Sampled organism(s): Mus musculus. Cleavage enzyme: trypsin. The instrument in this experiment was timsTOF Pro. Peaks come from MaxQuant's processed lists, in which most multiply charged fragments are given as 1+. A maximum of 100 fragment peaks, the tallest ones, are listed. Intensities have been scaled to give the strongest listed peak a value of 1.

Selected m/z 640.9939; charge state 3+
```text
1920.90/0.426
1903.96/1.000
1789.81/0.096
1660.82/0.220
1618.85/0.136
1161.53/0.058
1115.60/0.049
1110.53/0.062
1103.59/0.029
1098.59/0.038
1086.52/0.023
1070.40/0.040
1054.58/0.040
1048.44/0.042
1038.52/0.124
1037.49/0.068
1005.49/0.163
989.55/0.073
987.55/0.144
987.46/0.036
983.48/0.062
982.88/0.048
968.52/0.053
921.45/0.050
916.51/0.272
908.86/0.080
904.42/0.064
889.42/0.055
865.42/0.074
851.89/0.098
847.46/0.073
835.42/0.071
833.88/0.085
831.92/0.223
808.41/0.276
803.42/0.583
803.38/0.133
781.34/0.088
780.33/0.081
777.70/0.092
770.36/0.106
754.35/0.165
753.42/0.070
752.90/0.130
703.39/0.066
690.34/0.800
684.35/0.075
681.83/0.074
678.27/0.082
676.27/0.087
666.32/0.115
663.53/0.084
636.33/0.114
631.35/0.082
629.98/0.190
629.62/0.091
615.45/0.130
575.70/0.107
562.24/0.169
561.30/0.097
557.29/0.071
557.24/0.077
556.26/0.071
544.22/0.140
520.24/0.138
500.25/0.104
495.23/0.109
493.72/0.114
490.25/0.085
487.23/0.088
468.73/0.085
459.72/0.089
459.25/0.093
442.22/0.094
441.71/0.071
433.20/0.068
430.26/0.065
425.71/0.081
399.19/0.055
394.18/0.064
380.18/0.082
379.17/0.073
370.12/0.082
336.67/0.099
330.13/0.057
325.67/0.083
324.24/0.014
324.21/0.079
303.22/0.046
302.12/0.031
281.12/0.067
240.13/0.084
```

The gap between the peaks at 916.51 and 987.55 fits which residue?
The distance between the peaks is 71.04, which fits the residue mass of alanine (A), 71.04.

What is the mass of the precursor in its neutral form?
Neutral mass = 3 × (m/z − 1.00728) = 1919.960 Da.

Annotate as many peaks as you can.
y2+ at 303.22; y4+ at 561.30; y5+ at 690.34; y6+ at 803.42; y7+ at 916.51; y8+ at 987.55; y9+ at 1115.60; y12++ at 752.90; b8+ at 1005.49; y5-H2O++ at 336.67; y9-NH3+ at 1098.59; b5-NH3+ at 676.27; b8-H2O+ at 987.46

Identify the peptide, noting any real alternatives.
QKC(cam)FELQALLEEERK
ID confidence: 99%
Close rivals: nothing close